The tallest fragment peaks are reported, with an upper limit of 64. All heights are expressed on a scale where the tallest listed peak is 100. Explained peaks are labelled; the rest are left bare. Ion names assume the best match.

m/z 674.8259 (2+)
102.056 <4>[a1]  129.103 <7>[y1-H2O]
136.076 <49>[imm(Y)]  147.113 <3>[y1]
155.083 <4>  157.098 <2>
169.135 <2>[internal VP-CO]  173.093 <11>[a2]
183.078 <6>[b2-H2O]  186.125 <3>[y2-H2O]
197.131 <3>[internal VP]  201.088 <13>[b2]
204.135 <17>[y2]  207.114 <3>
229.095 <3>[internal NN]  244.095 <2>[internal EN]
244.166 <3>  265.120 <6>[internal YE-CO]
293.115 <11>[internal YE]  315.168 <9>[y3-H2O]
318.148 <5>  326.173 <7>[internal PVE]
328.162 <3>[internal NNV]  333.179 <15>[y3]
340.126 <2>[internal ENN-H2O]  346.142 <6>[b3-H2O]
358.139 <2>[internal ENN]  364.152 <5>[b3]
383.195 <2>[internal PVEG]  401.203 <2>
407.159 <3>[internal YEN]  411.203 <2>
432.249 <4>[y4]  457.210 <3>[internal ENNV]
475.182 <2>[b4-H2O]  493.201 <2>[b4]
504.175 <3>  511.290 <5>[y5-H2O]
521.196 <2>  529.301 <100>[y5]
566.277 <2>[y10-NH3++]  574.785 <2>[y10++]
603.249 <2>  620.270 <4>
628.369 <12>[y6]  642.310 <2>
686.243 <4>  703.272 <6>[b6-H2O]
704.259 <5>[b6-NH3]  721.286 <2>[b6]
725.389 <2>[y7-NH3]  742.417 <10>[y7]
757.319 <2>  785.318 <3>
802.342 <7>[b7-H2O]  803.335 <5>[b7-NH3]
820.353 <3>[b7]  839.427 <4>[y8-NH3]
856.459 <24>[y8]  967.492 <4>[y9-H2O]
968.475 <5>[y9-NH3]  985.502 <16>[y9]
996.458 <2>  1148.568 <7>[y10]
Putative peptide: EAYENNVPVEGK (high, 99%)
PTMs: none | Molecular formula: C58H89N15O22 | Precursor mass error: +4.9 ppm | From protein: 30S ribosomal protein S1 (C3Y92_12240, A0A4P6HRL5) | Position in protein: 111-122 | Measured neutral mass: 1347.637 Da

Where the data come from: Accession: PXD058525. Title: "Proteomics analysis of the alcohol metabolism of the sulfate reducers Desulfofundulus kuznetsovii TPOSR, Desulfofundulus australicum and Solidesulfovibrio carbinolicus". Conditions of this sample: material: cells; genotype: wild type; treatment: electron donor: methanol; dose: 20 mM; medium: sulfate basal medium with cobalt and vitamin B12; time: mid-exponential phase. The proteins were cleaved with trypsin. Run on Orbitrap Exploris 480, fragmented with HCD.